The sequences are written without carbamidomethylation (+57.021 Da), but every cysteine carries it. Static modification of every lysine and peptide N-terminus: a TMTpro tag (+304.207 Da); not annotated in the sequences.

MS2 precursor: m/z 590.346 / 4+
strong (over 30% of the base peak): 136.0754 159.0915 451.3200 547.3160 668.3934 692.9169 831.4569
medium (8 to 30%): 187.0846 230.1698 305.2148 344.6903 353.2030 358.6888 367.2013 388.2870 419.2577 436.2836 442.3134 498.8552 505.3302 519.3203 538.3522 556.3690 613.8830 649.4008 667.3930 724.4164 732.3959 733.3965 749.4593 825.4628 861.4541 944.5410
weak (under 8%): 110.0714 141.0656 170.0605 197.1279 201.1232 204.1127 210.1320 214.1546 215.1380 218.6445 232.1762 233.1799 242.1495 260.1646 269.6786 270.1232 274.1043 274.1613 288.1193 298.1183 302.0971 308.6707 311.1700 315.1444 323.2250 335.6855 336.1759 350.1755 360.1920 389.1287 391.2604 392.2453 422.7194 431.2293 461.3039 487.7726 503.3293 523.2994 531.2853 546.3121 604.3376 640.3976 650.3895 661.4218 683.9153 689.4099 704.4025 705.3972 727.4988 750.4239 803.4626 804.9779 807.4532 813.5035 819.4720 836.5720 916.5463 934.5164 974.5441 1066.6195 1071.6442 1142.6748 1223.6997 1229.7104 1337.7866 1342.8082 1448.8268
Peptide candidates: {"NQWQLSADDLKK": "99%"}
Monoisotopic mass: 2357.3525 Da
Matched intensity: 49%
Protein: 2',3'-cyclic-nucleotide 3'-phosphodiesterase (CNP, P09543)
Residues: 165-176
Species: Homo sapiens
Measured neutral mass: 2357.355 Da
Fragment annotation:
imm W	159.09
b2	547.32
y7^2+	692.92
y1	451.32
b1	419.26
y8^2+	749.46
b3	733.40
y6^2+	649.40
y5^2+	613.88
b4	861.45
y3^2+	498.86
y4^2+	556.37
intact tag	305.21
y2^2+	442.31
a2	519.32
internal-QW	315.14
a3	705.40
y6-H2O^2+	640.40
y9-NH3^2+	804.98
y7-H2O^2+	683.92
internal-SAD	274.10
internal-QL-CO	214.15
internal-LS	201.12
b5	974.54
internal-DLK	661.42
a1	391.26
internal-SADD	389.13
internal-ADD	302.10
internal-QL	242.15
Looks chimeric with: SIYYITGESK (3+, m/z 590.34): b2 505.33, y2 538.35, y3 667.39, b3 668.39, y4 724.42, y5 825.46, b4 831.46, b5 944.54

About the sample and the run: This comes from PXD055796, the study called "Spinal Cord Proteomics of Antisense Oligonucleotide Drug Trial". Species: Homo sapiens. The sample: run type: fraction series; material: spinal cord tissue; extract: high-pH reversed-phase peptide fraction; fraction: 06. The protease here was trypsin. The mass spectrometer used was Orbitrap Astral, with HCD as the fragmentation method.